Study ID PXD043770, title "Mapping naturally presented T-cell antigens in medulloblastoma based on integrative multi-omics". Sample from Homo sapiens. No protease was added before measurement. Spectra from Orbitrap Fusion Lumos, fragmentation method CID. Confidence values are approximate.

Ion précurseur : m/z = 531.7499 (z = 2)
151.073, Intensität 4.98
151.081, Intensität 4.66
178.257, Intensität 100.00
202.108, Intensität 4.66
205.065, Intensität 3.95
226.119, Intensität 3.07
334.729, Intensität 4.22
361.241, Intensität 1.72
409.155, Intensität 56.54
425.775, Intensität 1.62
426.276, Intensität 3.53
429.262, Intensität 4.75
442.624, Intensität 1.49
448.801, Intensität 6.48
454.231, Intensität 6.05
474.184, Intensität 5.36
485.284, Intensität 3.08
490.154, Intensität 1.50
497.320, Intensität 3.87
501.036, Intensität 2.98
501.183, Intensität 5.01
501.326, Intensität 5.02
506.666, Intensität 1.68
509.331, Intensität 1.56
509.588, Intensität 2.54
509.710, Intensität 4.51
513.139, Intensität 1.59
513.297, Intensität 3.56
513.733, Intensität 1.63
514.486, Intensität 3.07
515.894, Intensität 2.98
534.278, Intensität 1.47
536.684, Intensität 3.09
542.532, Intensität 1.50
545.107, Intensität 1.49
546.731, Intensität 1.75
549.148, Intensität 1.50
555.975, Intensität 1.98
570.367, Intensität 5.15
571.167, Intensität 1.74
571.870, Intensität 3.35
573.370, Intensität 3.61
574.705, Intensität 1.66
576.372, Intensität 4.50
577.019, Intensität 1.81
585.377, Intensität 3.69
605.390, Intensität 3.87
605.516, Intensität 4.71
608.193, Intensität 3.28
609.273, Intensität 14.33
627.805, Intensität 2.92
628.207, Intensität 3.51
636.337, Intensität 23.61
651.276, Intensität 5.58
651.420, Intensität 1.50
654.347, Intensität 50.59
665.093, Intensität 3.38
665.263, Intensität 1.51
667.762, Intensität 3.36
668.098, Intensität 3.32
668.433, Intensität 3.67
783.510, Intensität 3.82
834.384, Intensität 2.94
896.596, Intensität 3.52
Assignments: {"409.155": "y3", "609.273": "y5", "834.384": "y7", "454.231": "b4", "654.347": "b6", "636.337": "b6-H2O"}
Likeliest peptide: DLPQSIGM[+15.9949]W (0.85); or other (0.15)
Calculated mass: 1061.4852 Da | Matched intensity: 35% | Backbone bonds with an ion: 3 of 8 | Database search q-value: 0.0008 | Species: Homo sapiens | Neutral mass: 1061.485 Da